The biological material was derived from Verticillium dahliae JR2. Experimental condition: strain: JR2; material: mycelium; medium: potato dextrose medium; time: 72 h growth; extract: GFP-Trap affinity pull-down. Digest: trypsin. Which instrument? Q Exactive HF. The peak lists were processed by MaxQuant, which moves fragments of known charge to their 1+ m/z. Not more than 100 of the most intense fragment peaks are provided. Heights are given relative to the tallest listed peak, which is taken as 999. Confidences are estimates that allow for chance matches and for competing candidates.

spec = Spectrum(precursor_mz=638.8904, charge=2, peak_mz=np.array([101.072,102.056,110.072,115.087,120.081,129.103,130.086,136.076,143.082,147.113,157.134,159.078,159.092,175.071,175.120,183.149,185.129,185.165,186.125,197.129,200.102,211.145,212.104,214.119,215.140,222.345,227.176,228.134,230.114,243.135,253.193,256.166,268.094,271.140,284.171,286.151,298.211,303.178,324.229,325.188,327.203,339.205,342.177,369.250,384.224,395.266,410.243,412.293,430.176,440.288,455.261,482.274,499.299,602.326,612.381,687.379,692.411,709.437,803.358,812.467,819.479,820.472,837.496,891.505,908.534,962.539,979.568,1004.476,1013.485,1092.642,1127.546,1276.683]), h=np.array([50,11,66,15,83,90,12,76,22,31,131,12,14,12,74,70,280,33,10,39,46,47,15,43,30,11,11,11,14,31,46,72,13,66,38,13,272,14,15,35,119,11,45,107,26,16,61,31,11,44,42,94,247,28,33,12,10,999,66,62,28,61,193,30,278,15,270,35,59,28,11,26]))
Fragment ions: y1 +R = 175.120; y2 +Q = 303.178; y4 +PV = 499.299; y5 +I = 612.381; y6 +P = 709.437; y7 +Q = 837.496; y8 +A = 908.534; y9 +A = 979.568; b2 +AL = 185.129; b3 +I = 298.211; b4 +A = 369.250; b5 +A = 440.288; y2-NH3 = 286.151; y4-NH3 = 482.274; y6-NH3 = 692.411; y7-NH3 = 820.472; y8-NH3 = 891.505; y9-NH3 = 962.539; a2 = 157.134; a5 = 412.293; int AA-CO = 115.087; int AA = 143.082; int PI-CO = 183.149; int PV = 197.129; int AQ = 200.102; int PI = 211.145; int LI = 227.176; int VQ = 228.134; int IAA = 256.166; int AAQ = 271.140; int PVQ = 325.188; int QPI = 339.205; int IAAQ = 384.224; int AQPI = 410.243; Q immonium = 101.072
What it could be:
  ALIAAQPIPVQR - confident, 99%
Chemical formula: C58H101N17O15
Share of listed intensity explained: 74%
Bond coverage: 9 of 11
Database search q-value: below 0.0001
Measured neutral mass: 1275.766 Da
Order not shown by the fragments: A1-L2, P9-V10